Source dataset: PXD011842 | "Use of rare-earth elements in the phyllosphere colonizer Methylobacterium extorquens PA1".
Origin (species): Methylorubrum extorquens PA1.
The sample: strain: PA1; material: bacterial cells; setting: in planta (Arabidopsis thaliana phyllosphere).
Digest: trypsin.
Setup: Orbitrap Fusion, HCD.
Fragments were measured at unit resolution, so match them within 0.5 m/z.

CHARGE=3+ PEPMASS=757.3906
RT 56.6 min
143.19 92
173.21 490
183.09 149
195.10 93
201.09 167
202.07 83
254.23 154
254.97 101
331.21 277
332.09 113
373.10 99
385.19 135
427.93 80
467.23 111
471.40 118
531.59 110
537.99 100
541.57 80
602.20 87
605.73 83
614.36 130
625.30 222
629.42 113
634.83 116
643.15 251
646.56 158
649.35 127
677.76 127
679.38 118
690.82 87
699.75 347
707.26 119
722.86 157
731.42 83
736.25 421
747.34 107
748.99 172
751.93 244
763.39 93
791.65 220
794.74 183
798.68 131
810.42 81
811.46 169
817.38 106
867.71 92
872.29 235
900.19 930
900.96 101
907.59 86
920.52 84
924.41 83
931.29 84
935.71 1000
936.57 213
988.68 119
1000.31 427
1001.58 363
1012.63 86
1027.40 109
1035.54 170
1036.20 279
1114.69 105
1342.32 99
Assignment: VTAEAGC(cam)AIIGQTAELAPADRR - 90%
Chemical formula: C94H160N30O33S; Error: +0.7 ppm; Matched intensity: 42%; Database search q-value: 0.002; Taxon: Methylorubrum extorquens
Interpreted peaks:
143.19 92 (n/a)
173.21 490 (a2)
183.09 149 (b2-H2O)
195.10 93 (n/a)
201.09 167 (b2)
202.07 83 (n/a)
254.23 154 (b3-H2O)
254.97 101 (n/a)
331.21 277 (y2)
332.09 113 (n/a)
373.10 99 (n/a)
385.19 135 (n/a)
427.93 80 (n/a)
467.23 111 (n/a)
471.40 118 (n/a)
531.59 110 (n/a)
537.99 100 (n/a)
541.57 80 (n/a)
602.20 87 (n/a)
605.73 83 (n/a)
614.36 130 (y5 or y11 2+)
625.30 222 (n/a)
629.42 113 (n/a)
634.83 116 (n/a)
643.15 251 (y12 2+)
646.56 158 (n/a)
649.35 127 (n/a)
677.76 127 (n/a)
679.38 118 (n/a)
690.82 87 (n/a)
699.75 347 (y13 2+)
707.26 119 (n/a)
722.86 157 (n/a)
731.42 83 (n/a)
736.25 421 (n/a)
747.34 107 (n/a)
748.99 172 (n/a)
751.93 244 (n/a)
763.39 93 (n/a)
791.65 220 (y15 2+)
794.74 183 (n/a)
798.68 131 (y7)
810.42 81 (n/a)
811.46 169 (n/a)
817.38 106 (n/a)
867.71 92 (n/a)
872.29 235 (n/a)
900.19 930 (y17 2+)
900.96 101 (n/a)
907.59 86 (n/a)
920.52 84 (n/a)
924.41 83 (n/a)
931.29 84 (n/a)
935.71 1000 (y18 2+)
936.57 213 (n/a)
988.68 119 (n/a)
1000.31 427 (y19 2+)
1001.58 363 (n/a)
1012.63 86 (n/a)
1027.40 109 (n/a)
1035.54 170 (y20 2+)
1036.20 279 (n/a)
1114.69 105 (n/a)
1342.32 99 (n/a)